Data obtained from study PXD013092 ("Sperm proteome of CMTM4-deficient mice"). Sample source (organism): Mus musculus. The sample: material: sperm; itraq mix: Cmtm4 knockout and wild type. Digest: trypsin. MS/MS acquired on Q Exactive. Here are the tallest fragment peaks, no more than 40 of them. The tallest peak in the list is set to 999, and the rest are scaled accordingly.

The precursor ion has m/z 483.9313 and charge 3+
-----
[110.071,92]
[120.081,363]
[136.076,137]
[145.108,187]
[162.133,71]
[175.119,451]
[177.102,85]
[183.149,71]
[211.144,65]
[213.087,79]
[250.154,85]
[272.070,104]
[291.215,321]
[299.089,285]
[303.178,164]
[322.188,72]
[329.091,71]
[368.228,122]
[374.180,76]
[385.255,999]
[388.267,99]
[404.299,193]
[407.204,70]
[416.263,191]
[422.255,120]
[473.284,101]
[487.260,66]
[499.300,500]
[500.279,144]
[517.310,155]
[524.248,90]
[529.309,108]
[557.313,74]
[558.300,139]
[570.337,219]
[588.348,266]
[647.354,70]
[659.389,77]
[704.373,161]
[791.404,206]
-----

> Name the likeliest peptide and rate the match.
[iTRAQ4plex]-GTITAASGFDPLR, almost certain, 99%

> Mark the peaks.
m/z 120.08: imm(F)
m/z 145.11: cleaved tag
m/z 175.12: y1
m/z 183.15: internal PL-CO
m/z 211.14: internal PL
m/z 213.09: internal DP
m/z 303.18: b2
m/z 368.23: y3-NH3
m/z 385.26: y3
m/z 388.27: a3
m/z 416.26: b3
m/z 499.30: b4-H2O
m/z 500.28: y4
m/z 517.31: b4
m/z 570.34: b5-H2O
m/z 588.35: b5
m/z 647.35: y5
m/z 659.39: b6
m/z 704.37: y6
m/z 791.40: y7